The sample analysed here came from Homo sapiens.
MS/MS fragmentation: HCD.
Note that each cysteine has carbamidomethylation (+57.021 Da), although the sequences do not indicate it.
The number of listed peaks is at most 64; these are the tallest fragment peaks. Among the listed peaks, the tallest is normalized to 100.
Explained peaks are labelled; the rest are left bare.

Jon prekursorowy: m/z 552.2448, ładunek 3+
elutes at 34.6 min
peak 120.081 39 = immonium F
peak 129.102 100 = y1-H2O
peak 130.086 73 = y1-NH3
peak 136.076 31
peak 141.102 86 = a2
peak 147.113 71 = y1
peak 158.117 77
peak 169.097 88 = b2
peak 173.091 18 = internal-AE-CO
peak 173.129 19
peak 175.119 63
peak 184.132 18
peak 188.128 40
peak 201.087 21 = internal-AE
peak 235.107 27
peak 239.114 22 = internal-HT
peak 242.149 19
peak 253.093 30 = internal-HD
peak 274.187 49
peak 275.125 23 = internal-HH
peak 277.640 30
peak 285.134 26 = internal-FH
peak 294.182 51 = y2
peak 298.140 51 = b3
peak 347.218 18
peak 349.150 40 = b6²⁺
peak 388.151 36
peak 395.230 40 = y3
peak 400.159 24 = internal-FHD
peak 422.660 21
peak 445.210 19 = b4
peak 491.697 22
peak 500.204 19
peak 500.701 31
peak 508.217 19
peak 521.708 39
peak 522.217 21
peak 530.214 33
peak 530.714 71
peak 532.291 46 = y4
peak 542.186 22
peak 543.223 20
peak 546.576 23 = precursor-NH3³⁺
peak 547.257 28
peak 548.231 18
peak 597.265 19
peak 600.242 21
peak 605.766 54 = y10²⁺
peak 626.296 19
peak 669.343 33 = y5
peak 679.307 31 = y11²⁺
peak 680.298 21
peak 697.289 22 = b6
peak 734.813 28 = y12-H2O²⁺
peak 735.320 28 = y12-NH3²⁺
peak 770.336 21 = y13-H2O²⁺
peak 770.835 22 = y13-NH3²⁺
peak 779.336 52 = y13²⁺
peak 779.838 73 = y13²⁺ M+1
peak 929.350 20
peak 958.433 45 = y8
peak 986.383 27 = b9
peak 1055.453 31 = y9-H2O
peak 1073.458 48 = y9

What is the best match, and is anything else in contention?
PAEFHDSSDHHTFK
Posterior probability: 99%

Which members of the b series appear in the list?
b2, b3, b4, b6 and b9.